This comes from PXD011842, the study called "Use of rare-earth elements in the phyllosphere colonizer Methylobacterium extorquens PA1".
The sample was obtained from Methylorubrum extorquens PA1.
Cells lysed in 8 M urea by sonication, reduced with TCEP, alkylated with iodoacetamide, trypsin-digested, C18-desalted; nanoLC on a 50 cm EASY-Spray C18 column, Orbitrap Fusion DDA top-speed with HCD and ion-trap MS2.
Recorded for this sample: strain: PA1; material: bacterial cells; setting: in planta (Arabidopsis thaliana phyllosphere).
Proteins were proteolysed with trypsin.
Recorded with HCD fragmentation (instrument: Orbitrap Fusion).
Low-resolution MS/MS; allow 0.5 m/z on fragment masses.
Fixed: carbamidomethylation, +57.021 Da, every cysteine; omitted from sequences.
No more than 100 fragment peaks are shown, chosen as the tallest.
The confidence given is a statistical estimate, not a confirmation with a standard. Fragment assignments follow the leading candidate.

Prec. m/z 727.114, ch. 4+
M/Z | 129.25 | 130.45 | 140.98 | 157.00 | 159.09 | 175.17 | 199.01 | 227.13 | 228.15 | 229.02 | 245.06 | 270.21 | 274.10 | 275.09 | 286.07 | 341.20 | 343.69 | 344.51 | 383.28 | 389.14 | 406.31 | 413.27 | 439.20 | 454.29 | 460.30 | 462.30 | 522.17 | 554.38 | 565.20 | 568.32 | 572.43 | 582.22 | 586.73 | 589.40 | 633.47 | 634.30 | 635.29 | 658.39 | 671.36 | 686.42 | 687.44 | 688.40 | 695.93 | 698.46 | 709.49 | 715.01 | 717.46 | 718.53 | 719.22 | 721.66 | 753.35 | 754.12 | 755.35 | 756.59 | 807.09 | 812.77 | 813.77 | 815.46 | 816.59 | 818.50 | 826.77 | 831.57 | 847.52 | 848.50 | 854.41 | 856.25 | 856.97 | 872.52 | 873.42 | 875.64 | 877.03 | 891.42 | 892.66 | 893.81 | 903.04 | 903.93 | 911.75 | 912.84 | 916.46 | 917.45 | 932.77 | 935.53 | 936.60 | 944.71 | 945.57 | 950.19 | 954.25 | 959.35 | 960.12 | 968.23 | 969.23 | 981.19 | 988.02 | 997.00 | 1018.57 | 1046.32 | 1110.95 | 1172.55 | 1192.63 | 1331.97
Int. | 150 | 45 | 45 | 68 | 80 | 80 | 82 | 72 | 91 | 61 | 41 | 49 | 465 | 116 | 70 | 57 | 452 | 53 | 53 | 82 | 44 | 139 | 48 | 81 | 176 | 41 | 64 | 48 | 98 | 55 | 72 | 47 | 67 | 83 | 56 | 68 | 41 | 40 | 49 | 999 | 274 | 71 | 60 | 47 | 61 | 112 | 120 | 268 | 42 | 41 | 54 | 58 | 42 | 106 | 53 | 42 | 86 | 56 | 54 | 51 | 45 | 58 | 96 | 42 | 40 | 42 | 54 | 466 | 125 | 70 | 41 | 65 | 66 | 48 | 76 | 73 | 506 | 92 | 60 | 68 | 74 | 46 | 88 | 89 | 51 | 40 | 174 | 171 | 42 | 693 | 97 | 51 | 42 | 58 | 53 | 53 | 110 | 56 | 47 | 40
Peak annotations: 686.42 is y6, 968.23 is b16++, 911.75 is b15++, 872.52 is y8, 274.10 is y2, 343.69 is y6++, 687.44 is y6 M+1, 460.30 is y4, 873.42 is y8 M+1, 1110.95 is b19++, 847.52 is b14++, 228.15 is b2, 936.60 is y24+++, 589.40 is y5, 389.14 is y3, 454.29 is b4, 175.17 is y1, 341.20 is b3, 1172.55 is b10, 815.46 is y7, 698.46 is b6, 854.41 is y8-H2O
Hits:
  VKLLDEDTEEEKTYQLVGEPEADVR, probability 0.99
Modified residues: none | Molecular formula: C125H201N31O48 | Intensity explained: 49% | Source protein: Transcription elongation factor GreA (greA, A0A1S1P4F8) | Position in protein: 93-117 | Protein's organism: Methylorubrum extorquens